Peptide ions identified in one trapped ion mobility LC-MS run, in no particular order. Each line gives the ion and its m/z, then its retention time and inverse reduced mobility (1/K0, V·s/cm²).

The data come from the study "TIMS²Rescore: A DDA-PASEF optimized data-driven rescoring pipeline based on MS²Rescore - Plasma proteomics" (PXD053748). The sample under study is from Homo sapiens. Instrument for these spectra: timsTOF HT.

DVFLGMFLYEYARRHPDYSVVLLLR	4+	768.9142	52.1	1.016
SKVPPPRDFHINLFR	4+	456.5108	45.5	0.824
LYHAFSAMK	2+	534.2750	26.9	0.895
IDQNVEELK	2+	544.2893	23.6	0.909
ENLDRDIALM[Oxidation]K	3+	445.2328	28.5	0.708
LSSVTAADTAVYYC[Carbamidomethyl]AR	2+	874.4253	43.1	1.104
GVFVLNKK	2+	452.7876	23.0	0.839
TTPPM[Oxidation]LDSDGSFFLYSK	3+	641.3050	50.5	0.914
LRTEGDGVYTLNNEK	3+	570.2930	25.9	0.874
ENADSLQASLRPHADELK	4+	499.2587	35.4	0.842
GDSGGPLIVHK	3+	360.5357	18.1	0.726
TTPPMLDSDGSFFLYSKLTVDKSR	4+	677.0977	51.0	0.944
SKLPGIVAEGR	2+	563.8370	27.2	0.879
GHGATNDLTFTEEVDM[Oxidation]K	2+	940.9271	36.1	1.118
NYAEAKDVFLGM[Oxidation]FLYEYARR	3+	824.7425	51.1	1.085
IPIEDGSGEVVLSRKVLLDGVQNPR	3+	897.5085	48.4	1.127
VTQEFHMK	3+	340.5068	15.6	0.672
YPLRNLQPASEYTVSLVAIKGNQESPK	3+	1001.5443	48.2	1.239
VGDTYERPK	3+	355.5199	7.4	0.708
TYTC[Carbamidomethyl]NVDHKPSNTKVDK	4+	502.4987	7.7	0.821
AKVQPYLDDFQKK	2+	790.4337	29.8	1.052
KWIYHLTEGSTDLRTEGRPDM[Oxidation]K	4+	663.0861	34.1	0.904
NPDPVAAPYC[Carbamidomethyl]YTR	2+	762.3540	36.5	1.002
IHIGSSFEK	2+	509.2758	24.5	0.858
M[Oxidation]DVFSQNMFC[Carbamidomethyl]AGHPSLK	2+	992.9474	47.6	1.186
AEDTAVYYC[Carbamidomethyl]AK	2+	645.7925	22.2	0.928
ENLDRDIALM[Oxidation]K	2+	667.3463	28.5	0.966
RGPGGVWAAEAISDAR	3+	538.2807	43.0	0.793
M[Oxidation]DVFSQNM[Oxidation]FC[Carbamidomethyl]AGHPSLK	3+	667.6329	43.2	0.925
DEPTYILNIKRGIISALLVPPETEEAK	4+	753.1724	51.7	0.926